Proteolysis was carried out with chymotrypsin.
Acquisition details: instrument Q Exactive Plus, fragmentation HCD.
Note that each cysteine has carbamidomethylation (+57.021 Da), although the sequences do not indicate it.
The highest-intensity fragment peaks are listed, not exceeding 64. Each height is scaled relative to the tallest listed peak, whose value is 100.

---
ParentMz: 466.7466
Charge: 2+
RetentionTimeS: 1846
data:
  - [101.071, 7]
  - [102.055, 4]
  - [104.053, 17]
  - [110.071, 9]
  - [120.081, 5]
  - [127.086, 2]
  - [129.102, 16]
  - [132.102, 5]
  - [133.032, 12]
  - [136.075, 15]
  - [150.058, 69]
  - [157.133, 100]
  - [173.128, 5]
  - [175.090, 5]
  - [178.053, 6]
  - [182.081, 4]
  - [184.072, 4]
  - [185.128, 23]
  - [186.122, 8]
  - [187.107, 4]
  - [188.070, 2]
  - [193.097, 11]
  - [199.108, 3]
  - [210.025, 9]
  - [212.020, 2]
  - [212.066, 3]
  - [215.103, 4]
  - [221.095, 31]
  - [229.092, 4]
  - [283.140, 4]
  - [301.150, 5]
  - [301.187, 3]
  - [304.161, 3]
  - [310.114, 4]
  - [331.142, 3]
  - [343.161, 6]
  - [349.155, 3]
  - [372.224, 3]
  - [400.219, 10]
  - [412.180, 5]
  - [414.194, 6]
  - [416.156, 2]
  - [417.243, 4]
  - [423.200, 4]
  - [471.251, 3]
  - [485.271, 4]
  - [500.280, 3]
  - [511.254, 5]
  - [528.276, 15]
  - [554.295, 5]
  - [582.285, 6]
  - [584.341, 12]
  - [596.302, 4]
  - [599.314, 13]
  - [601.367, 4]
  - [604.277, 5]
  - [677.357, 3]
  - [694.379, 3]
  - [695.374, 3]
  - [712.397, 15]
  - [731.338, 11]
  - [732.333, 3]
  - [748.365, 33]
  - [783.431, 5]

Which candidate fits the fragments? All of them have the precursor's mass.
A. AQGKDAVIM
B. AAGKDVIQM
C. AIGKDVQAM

Answer: C (AIGKDVQAM).

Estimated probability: 99%
Fragment matches: 101.07 is immonium Q | 104.05 is immonium M | 150.06 is y1 | 157.13 is a2 | 185.13 is b2 | 186.12 is int. GK | 187.11 is int. DV-CO | 215.10 is int. DV | 221.10 is y2 | 301.15 is int. GKD | 331.14 is y3-H2O | 343.16 is int. DVQ | 349.16 is y3 | 400.22 is int. GKDV | 414.19 is int. DVQA | 485.27 is b5 | 584.34 is b6 | 695.37 is b7-NH3 | 712.40 is b7 | 731.34 is y7-NH3 | 748.37 is y7 | 783.43 is b8